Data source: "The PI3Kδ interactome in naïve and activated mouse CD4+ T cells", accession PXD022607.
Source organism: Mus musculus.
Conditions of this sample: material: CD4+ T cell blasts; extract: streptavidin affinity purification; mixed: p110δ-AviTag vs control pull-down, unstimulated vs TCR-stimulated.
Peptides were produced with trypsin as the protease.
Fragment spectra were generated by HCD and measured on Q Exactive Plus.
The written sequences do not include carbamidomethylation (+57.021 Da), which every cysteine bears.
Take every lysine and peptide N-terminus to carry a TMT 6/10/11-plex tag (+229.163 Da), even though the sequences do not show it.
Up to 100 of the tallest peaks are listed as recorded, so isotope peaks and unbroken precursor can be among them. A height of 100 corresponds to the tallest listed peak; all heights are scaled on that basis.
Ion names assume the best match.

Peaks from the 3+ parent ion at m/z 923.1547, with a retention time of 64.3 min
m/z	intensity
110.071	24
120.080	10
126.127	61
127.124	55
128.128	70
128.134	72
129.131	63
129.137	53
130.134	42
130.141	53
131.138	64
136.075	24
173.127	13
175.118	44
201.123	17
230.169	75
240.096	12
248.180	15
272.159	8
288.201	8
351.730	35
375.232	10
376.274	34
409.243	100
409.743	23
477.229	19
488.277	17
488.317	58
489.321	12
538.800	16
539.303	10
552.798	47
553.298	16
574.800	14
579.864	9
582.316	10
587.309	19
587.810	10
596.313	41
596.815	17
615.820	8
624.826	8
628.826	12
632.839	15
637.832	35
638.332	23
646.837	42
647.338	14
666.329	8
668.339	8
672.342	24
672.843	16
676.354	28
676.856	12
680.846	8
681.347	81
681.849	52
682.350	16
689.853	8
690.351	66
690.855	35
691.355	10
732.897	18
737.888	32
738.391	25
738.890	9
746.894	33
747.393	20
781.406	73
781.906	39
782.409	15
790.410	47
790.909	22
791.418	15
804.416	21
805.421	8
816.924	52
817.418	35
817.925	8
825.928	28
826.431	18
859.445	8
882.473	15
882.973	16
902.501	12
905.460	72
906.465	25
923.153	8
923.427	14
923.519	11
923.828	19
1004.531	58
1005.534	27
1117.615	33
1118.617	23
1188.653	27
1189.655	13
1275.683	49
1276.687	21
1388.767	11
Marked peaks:
| m/z | ion |
|---|---|
| 409.243 | b3(2+) |
| 681.347 | b9-18(2+) |
| 230.169 | whole tag |
| 781.406 | b11-18(2+) |
| 128.134 | reporter ion |
| 905.460 | y8 |
| 128.128 | reporter ion |
| 690.351 | b9(2+) |
| 131.138 | reporter ion |
| 129.131 | reporter ion |
| 126.127 | reporter ion |
| 1004.531 | y9 |
| 488.317 | y4 |
| 127.124 | reporter ion |
| 129.137 | reporter ion |
| 130.141 | reporter ion |
| 681.849 | b9-18(2+) iso1 |
| 816.924 | b12-18(2+) |
| 1275.683 | y12 |
| 552.798 | b6(2+) |
| 790.410 | b11(2+) |
| 175.118 | y1 |
| 130.134 | reporter ion |
| 646.837 | b8(2+) |
| 596.313 | b7(2+) |
| 781.906 | b11-18(2+) iso1 |
| 817.418 | b12-18(2+) iso1 |
| 637.832 | b8-18(2+) |
| 351.730 | b2(2+) |
| 690.855 | b9(2+) iso1 |
| 746.894 | b10(2+) |
| 1117.615 | y10 |
| 737.888 | b10-18(2+) |
| 825.928 | b12(2+) |
| 1005.534 | y9 iso1 |
| 1188.653 | y11 |
| 906.465 | y8 iso1 |
| 738.391 | b10-18(2+) iso1 |
| 638.332 | b8-18(2+) iso1 |
| 409.743 | b3(2+) iso1 |
| 1118.617 | y10 iso1 |
| 790.909 | b11(2+) iso1 |
| 804.416 | y7 |
| 1276.687 | y12 iso1 |
| 747.393 | b10(2+) iso1 |
| 587.309 | b7-18(2+) |
| 826.431 | b12(2+) iso1 |
| 596.815 | b7(2+) iso1 |
| 488.277 | b5(2+) |
| 201.123 | int. SL |
| 553.298 | b6(2+) iso1 |
| 882.973 | b13(2+) iso1 |
| 682.350 | b9-18(2+) iso2 |
| 782.409 | b11-18(2+) iso2 |
| 882.473 | b13(2+) |
| 647.338 | b8(2+) iso1 |
| 173.127 | int. SL-28 |
| 1189.655 | y11 iso1 |
| 489.321 | y4 iso1 |
| 1388.767 | y13 |
| 691.355 | b9(2+) iso2 |
| 375.232 | y3 |
| 587.810 | b7-18(2+) iso1 |
| 738.890 | b10-18(2+) iso2 |
| 923.153 | p(3+) |
| 817.925 | b12-18(2+) iso2 |
| 805.421 | y7 iso1 |
| 288.201 | y2 |
| 272.159 | int. LSA |
Candidates:
  KDDASESTSLSALVTNSDLSLR, 0.99
PTMs: only the fixed ones | Precursor mass error: -8.3 ppm | Observed mass: 2766.442 Da | Order taken from the database: K1-D2, A4-S5, N16-D18